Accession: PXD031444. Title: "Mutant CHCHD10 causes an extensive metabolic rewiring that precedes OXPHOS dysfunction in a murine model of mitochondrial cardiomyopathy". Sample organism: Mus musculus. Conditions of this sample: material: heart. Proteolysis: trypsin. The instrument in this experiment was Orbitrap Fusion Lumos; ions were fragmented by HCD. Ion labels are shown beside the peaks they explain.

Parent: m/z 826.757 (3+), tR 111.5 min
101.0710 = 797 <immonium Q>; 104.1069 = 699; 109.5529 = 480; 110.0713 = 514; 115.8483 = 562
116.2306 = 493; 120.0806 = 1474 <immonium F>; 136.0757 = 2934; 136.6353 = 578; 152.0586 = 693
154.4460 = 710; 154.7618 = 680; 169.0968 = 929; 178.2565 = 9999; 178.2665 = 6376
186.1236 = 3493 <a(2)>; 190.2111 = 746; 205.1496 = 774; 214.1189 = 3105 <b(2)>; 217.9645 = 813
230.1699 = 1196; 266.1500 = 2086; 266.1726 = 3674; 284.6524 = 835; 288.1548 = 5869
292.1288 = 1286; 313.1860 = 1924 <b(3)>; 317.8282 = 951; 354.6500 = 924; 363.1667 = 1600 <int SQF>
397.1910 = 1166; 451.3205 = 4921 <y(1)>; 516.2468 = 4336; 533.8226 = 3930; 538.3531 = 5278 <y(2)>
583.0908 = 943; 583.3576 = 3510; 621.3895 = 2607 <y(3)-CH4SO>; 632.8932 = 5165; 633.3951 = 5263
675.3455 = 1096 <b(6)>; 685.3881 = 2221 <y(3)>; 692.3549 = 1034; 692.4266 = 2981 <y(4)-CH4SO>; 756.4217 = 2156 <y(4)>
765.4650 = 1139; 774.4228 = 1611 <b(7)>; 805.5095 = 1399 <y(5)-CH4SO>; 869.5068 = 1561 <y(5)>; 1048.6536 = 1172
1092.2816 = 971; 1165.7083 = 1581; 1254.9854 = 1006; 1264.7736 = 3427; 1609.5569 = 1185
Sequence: NVVSQFVSSMSASADVLAM[Oxidation]SK[TMTpro]
P(correct): 0.90
Modifications: oxidation on M19 and a TMTpro tag on K21
Molecular formula: C99[13C]7H177N25[15N]2O36S2
Matched intensity: 32%
Cleavages seen: 9 of 20
Protein match: Cytochrome b-c1 complex subunit Rieske, mitochondrial (Uqcrfs1, Q9CR68)
Position in protein: 131-151
Organism: Mus musculus
Precursor neutral mass: 2477.249 Da